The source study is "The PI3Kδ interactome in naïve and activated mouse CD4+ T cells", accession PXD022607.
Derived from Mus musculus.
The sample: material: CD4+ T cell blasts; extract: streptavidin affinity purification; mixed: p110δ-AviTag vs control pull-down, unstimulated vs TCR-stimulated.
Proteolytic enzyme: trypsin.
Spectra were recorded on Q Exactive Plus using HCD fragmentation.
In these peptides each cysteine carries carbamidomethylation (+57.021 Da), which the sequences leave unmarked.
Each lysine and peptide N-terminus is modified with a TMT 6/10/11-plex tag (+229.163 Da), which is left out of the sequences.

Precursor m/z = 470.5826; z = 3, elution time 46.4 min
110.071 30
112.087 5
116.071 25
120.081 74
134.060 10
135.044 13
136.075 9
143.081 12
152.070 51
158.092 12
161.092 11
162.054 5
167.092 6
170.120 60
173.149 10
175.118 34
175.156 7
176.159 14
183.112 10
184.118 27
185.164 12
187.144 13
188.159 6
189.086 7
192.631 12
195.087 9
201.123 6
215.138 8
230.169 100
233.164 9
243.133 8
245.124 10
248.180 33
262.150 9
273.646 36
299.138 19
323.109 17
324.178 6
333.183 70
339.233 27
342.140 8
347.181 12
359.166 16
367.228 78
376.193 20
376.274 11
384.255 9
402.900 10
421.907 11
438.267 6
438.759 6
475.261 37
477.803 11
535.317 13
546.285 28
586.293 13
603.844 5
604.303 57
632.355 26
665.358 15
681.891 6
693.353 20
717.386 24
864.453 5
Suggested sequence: unassigned
Precursor neutral mass: 1408.726 Da